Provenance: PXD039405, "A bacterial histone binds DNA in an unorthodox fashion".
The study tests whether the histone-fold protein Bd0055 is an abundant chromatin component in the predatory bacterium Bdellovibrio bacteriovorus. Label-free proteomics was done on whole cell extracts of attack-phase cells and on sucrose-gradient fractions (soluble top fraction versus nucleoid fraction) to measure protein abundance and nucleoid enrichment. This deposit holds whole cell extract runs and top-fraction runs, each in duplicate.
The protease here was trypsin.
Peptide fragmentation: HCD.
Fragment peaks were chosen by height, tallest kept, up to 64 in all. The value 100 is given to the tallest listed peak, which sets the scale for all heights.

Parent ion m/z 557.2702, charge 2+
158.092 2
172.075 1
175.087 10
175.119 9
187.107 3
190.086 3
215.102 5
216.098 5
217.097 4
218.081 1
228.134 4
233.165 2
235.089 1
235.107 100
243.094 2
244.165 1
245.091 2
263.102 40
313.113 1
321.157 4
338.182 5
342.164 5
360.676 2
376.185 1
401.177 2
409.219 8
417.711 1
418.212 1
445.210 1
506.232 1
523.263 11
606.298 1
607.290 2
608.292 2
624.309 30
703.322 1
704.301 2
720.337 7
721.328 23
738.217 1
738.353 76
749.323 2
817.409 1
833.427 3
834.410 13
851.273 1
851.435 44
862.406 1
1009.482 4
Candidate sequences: {"DFLNTNAYR": "99%"}
Molecular formula: C49H72N14O16 | Theoretical neutral mass: 1112.5251 Da | Error: +0.7 ppm | Order not shown by the fragments: D1-F2
Fragment matches: 235.107 is a2; 738.353 is y6; 851.435 is y7; 263.102 is b2; 624.309 is y5; 721.328 is y6-NH3; 834.410 is y7-NH3; 523.263 is y4; 175.119 is y1; 409.219 is y3; 720.337 is y6-H2O; 216.098 is internal NT; 338.182 is y2; 228.134 is internal LN; 321.157 is y2-NH3; 833.427 is y7-H2O; 401.177 is internal NTNA; 360.676 is y6-H2O^2; 245.091 is b2-H2O; 158.092 is y1-NH3; 376.185 is b3; 506.232 is y4-NH3; 606.298 is y5-H2O; 418.212 is y7-NH3^2 isotope; 417.711 is y7-NH3^2